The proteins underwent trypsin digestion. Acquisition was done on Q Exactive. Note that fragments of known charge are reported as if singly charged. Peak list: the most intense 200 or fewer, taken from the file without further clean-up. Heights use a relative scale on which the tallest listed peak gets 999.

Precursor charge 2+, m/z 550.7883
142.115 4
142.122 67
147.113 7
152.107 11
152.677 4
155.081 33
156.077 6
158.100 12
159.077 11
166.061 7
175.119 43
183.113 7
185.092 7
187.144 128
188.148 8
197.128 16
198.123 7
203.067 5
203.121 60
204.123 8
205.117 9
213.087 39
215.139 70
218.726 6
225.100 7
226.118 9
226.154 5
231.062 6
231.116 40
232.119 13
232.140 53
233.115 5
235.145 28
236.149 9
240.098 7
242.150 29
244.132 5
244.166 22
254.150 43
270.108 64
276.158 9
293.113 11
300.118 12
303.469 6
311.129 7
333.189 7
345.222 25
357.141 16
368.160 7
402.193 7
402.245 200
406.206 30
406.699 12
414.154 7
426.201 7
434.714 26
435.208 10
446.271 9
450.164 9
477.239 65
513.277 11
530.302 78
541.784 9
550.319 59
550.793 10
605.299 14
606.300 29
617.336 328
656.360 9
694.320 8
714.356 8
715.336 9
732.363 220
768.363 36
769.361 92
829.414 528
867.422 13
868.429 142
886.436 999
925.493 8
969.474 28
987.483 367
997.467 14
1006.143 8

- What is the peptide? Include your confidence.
  - ITGPDSQGLGR | 99%

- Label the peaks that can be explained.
  int. GP = 155.08 | int. TG = 159.08 | y1 = 175.12 | int. PD-CO = 185.09 | a2 = 187.14 | a2 isotope = 188.15 | b2-H2O = 197.13 | int. DS = 203.07 | int. PD = 213.09 | b2 = 215.14 | y2 = 232.14 | a3 = 244.17 | b3-H2O = 254.15 | int. GPD = 270.11 | int. PDS = 300.12 | y3 = 345.22 | int. GPDS = 357.14 | y4 = 402.25 | y8-H2O++ = 406.21 | y8-NH3++ = 406.70 | y9-H2O++ = 434.71 | y9-NH3++ = 435.21 | y5-NH3 = 513.28 | y5 = 530.30 | precursor-H2O++ = 541.78 | y6 = 617.34 | y7-H2O = 714.36 | y7-NH3 = 715.34 | y7 = 732.36 | y8 = 829.41 | y9-H2O = 868.43 | y9 = 886.44 | y10-H2O = 969.47 | y10 = 987.48

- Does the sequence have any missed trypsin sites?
  Zero missed sites.

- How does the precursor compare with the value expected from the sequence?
  Error in ppm: -0.1 (calculated m/z 550.7884).